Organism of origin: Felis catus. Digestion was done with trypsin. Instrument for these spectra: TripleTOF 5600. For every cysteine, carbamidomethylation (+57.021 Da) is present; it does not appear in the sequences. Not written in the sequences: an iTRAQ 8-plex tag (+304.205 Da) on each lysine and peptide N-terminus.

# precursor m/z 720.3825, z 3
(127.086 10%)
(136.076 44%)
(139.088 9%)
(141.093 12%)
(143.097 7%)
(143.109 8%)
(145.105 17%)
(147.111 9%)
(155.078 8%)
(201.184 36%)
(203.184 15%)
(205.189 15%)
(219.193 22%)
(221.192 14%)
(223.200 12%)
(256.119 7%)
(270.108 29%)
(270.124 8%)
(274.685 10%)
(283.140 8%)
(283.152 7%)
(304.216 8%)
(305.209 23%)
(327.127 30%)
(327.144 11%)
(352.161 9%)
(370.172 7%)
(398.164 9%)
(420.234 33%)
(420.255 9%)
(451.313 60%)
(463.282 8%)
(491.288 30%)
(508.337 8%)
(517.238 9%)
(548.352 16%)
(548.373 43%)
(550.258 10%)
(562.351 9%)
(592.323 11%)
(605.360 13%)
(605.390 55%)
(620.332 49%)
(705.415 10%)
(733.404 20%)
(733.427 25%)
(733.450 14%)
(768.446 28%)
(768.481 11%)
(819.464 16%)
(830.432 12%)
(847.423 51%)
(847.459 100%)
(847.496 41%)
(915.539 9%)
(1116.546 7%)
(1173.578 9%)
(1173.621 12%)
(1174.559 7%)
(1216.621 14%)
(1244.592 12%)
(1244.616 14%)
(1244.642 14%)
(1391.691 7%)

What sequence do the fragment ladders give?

The uncharged mass of the precursor at m/z 720.3825 (3+) is 2158.126 Da.

Take water plus a proton (19.018) as the start and read the y series from the C-terminus:
y1 451.313: +432.295 = K(+304.21)
y2 548.373: +97.060 = P
y3 605.390: +57.017 = G
y4 768.446: +163.056 = Y
From the final y ion to the full peptide (MH+): 1390.69 = unidentified residues

Take a proton (1.007) as the start and read the b series from the N-terminus:
b1 491.288: +490.281 = W with the terminal +304.21
b2 620.332: +129.044 = E
b3 733.427: +113.095 = L/I
b4 847.459: +114.032 = N
b(n) 1116.546: +269.087 = unidentified residues
b(n) 1173.578: +57.032 = G
b(n) 1244.616: +71.038 = A
b(n) 1391.691: +147.075 = F

From these steps alone: WELN<269.087>GAFYGPK. L is written for L/I.

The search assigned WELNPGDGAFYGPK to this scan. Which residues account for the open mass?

Gap 269.087 -> PGD (269.101)
The peptide's calculated mass is 2158.131 Da.

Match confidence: confident, 99%
Peak labels: immonium Y = 136.076 | PGD internal = 270.108 | y2^2+ = 274.685 | intact tag = 305.209 | PGDG internal = 327.127 | PGDGA internal = 398.164 | y1 = 451.313 | b1 = 491.288 | y2 = 548.373 | y3 = 605.390 | b2 = 620.332 | a3 = 705.415 | b3 = 733.427 | y4 = 768.446 | a4 = 819.464 | b4-NH3 = 830.432 | b4 = 847.459 | y5 = 915.539 | b7 = 1116.546 | b8 = 1173.578 | a9 = 1216.621 | b9 = 1244.616 | b10 = 1391.691